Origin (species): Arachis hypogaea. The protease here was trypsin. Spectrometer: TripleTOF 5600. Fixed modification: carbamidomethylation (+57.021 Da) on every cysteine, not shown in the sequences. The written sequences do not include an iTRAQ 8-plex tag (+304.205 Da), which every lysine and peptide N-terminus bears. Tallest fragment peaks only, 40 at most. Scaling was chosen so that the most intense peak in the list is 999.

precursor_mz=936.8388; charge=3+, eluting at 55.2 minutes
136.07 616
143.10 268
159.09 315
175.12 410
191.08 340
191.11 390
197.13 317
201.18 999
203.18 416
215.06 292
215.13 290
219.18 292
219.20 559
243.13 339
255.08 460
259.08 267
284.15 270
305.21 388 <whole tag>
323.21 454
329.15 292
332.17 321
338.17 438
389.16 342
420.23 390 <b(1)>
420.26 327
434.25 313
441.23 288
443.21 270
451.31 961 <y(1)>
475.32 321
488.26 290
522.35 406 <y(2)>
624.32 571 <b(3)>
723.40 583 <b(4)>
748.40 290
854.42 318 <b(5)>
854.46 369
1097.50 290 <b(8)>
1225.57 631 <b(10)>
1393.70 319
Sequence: DGFVMGEGAGVLLLEDLEHAK
Estimated confidence: good, 90%
Molecular formula: C111[13C]14H202N30[15N]2O38S
Theoretical neutral mass: 2807.4989 Da
Bond coverage: 8 of 20
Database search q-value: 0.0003
Observed mass: 2807.495 Da